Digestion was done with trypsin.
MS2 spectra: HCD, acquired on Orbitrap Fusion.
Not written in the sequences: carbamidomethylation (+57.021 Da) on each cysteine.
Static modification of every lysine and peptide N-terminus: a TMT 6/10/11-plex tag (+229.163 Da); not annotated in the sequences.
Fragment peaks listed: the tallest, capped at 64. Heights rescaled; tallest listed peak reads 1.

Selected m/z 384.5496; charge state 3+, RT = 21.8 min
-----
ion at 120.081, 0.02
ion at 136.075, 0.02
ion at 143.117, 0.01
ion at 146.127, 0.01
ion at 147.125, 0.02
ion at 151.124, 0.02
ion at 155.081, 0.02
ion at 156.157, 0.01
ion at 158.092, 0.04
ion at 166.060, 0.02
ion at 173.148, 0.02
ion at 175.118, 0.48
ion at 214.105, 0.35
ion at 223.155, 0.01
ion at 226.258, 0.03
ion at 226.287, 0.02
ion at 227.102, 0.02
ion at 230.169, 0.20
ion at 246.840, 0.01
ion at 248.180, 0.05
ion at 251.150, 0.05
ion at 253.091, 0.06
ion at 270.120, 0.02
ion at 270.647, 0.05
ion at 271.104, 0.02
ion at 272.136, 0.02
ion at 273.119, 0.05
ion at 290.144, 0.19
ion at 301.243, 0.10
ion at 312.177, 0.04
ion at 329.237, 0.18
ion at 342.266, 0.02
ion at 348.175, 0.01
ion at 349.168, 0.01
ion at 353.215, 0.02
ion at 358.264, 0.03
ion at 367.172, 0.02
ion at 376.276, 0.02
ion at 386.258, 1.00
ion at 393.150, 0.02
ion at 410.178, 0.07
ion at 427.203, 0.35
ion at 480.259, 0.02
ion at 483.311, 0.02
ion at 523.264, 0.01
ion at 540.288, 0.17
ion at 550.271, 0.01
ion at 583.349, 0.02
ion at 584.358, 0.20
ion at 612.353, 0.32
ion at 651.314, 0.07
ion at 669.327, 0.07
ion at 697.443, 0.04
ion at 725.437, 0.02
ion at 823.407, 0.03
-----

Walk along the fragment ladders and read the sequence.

Given a precursor m/z of 384.5496 and a charge of 3+, the neutral mass equals 1150.627 Da.

y series, read from the C-terminus, beginning at water plus a proton (19.018):
y1 175.118: +156.100 = R
y2 290.144: +115.026 = D
y3 427.203: +137.059 = H
y4 540.288: +113.085 = L/I
y5 669.327: +129.039 = E
y7 823.407: +154.080 = perhaps G + P (order unknown)
From: last y ion; to: whole peptide (MH+); difference: 328.23 = V with the terminal +229.16

Stepping through the b ions from the N-terminus, beginning from a proton (1.007):
b1 329.237: +328.230 = V with the terminal +229.16
b2 386.258: +57.021 = G
b3 483.311: +97.053 = P
b4 612.353: +129.042 = E
b5 725.437: +113.084 = L/I
Step from the final b ion to the whole peptide (MH+ - H2O): 408.19 = a gap that this step does not resolve

Matched peptide: VGPELHDR. Calculated mass: 1150.630 Da. Telling L from I takes more than these masses.

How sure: secure, 99%
Marked peaks:
- GP internal, 155.081
- y1-NH3, 158.092
- y1, 175.118
- y3^2, 214.105
- LH-CO internal, 223.155
- PE internal, 227.102
- whole tag, 230.169
- LH internal, 251.150
- HD internal, 253.091
- y4^2, 270.647
- y2-H2O, 272.136
- y2-NH3, 273.119
- y2, 290.144
- a1, 301.243
- b1, 329.237
- a2, 358.264
- b2, 386.258
- y3-NH3, 410.178
- y3, 427.203
- b7-H2O^2, 480.259
- b3, 483.311
- y4-NH3, 523.264
- y4, 540.288
- a4, 584.358
- b4, 612.353
- y5-H2O, 651.314
- y5, 669.327
- a5, 697.443
- b5, 725.437
- y7, 823.407